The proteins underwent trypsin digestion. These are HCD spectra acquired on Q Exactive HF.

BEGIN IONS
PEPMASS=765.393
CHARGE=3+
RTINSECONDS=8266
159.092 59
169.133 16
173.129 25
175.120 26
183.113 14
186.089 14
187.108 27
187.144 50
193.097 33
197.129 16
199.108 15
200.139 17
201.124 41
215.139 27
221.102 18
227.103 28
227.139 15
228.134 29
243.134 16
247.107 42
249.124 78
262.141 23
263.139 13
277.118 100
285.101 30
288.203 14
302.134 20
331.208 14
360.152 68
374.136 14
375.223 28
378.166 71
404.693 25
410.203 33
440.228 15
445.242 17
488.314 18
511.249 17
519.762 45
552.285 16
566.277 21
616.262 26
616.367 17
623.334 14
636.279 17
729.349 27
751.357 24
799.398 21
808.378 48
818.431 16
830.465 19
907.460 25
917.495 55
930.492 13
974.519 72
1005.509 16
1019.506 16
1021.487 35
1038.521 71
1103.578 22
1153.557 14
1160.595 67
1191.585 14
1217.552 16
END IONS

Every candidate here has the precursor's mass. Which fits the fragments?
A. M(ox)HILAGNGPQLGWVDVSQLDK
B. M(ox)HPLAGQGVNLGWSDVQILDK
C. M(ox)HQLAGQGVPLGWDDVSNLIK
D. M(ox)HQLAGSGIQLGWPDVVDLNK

B. The number of matched b and y ions is 4 for A, 17 for B, 2 for C and 1 for D.

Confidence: secure
Peak assignments:
1160.595 y10
159.092 imm. W
917.495 y8
808.378 b8
1021.487 b10
285.101 b2
375.223 y3
404.693 b8^2
751.357 b7
262.141 y2
1103.578 y9
566.277 b5
302.134 int SDV
830.465 y7
221.102 b2-CH4SO
488.314 y4
511.249 b10^2
616.367 y5
552.285 y9^2
1191.585 b12